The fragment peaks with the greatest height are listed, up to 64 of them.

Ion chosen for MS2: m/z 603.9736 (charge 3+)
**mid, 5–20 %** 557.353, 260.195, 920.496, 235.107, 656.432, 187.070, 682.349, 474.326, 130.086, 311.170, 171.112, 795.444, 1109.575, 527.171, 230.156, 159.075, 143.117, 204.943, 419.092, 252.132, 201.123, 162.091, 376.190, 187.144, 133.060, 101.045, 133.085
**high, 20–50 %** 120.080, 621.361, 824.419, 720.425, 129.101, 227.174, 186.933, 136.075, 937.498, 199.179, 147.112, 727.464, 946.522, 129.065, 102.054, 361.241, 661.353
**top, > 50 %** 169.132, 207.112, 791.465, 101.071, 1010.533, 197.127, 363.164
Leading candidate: SFQIGADNGEAVM(+15.99)LTLK
Estimated confidence: almost certain
Elemental formula: C78H128N20O27S
Calculated mass: 1808.8979 Da
Intensity explained: 49%
Bonds covered: 10 of 16
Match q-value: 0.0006
Protein: Flagellin D (flaD, P0C6C6)
Species: Vibrio cholerae
Measured neutral mass: 1808.899 Da
Stretches of unproven order: S1-F2, I4-G9
Assignments: 101.071 -> immonium Q | 102.054 -> immonium E | 120.080 -> immonium F | 129.101 -> y1-H2O | 130.086 -> y1-NH3 | 147.112 -> y1 | 207.112 -> a2 | 235.107 -> b2 | 260.195 -> y2 | 361.241 -> y3 | 363.164 -> b3 | 474.326 -> y4 | 621.361 -> y5 | 656.432 -> y6-CH4SO | 720.425 -> y6 | 727.464 -> y7-CH4SO | 791.465 -> y7 | 920.496 -> y8

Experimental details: In terms of species, the sample is from Vibrio cholerae O1 biovar El Tor str. N16961. Experimental condition: material: cell lysate immunoprecipitate; genotype: wild type with SPA-tagged vcdP over-expression plasmid; treatment: anti-FLAG pull-down; medium: LB; time: mid-log phase. The protease used was trypsin. Acquisition: HCD on Q Exactive Plus.